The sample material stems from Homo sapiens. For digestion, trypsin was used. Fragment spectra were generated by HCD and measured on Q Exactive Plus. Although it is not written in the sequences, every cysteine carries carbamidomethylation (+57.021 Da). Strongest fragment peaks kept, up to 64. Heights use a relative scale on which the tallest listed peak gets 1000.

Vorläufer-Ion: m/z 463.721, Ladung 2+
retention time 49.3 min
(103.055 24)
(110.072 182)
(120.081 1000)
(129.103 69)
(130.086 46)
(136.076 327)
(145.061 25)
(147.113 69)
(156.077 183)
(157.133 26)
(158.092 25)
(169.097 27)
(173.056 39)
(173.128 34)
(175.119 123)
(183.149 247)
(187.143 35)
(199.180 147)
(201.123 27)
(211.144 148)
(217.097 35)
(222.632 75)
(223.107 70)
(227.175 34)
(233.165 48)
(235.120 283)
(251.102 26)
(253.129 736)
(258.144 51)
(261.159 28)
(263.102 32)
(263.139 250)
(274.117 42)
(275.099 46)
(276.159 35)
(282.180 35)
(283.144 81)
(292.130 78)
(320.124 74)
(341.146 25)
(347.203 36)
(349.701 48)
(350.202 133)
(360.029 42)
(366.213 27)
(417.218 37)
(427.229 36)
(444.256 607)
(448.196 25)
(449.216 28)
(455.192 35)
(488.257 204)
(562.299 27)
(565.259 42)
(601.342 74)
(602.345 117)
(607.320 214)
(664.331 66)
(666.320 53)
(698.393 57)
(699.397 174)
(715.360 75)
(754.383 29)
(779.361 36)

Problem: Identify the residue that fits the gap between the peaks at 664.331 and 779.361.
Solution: Gap 115.030: aspartate (D), residue mass 115.027.

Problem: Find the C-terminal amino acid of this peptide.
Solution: Lysine [K].

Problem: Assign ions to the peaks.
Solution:
y1 +K 147.113
y2 +E 276.159
y5 +SAM 565.259
y6 +V 664.331
y7 +D 779.361
b2 +FD 263.102
y1-H2O 129.103
y1-NH3 130.086
y2-H2O 258.144
imm F 120.081

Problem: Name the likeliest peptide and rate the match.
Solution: FDVSAMEK [90%]

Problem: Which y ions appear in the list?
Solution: y1, y2, y5, y6 and y7.

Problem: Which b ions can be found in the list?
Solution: b2.

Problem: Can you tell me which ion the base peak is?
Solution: Ion: imm F. m/z: 120.081. Corresponds to the immonium ion of phenylalanine.

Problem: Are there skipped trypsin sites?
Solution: The peptide contains none.